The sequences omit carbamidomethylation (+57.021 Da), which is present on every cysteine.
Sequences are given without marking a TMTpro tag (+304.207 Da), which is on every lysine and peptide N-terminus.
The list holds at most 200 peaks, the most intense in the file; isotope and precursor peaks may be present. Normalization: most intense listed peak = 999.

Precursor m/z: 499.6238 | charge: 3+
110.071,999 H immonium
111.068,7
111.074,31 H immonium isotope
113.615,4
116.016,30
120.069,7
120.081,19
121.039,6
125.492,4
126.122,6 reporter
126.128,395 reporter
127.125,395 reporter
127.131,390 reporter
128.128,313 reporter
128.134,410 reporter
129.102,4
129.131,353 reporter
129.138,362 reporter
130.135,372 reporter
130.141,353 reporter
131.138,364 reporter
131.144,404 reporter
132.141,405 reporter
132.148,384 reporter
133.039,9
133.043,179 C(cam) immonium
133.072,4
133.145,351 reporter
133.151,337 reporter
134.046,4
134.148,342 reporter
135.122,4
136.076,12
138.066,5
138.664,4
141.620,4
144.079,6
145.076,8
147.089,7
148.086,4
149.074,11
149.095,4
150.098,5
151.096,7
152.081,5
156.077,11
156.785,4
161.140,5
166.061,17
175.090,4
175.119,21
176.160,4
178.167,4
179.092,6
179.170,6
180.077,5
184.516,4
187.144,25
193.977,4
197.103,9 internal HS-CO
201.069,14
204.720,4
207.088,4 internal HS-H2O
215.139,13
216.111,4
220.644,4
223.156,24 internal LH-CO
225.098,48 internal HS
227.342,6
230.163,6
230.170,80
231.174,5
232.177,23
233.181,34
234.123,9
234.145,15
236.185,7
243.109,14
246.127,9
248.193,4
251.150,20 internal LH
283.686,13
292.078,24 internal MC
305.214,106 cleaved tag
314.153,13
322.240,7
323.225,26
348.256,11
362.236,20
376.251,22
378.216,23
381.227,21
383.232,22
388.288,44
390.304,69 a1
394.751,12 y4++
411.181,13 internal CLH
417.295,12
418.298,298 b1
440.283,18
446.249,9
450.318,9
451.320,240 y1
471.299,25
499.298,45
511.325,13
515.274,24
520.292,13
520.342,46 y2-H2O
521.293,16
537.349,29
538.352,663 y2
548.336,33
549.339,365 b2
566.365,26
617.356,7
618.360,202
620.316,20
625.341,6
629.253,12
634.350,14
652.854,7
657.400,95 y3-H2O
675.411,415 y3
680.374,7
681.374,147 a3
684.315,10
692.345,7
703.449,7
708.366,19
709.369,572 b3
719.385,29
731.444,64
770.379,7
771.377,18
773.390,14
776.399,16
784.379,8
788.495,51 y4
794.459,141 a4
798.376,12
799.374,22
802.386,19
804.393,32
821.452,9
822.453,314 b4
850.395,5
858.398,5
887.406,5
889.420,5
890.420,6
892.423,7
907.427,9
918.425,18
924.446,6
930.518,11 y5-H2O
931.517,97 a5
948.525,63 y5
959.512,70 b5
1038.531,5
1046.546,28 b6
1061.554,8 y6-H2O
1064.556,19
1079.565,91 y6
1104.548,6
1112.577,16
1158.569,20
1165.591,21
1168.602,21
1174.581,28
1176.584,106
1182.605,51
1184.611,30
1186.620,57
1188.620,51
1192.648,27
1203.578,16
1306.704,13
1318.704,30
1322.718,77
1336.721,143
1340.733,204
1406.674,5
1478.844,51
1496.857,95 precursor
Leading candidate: IMCLHSK
Confidence in the match: firm, 99%
Not ruled out: nothing close
Modified residues: only the fixed ones
Molecular formula: C53[13C]14H115N13[15N]4O16S2
Share of listed intensity explained: 81%
Bonds covered: 6 of 6
Protein match: Calcium/calmodulin-dependent protein kinase kinase 2 (Camkk2, O88831)
Residues: 394-400
Protein's organism: Rattus norvegicus
Order taken from the database: none

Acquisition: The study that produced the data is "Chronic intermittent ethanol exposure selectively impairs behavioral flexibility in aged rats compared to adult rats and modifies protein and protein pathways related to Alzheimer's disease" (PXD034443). The analysed material came from Rattus norvegicus. Recorded for this sample: material: hippocampus; time: young adult (8 weeks old at start); tmt mix: ethanol gavage and water gavage rats; fraction: 20. The sample was digested using trypsin. The spectra were recorded on Q Exactive HF.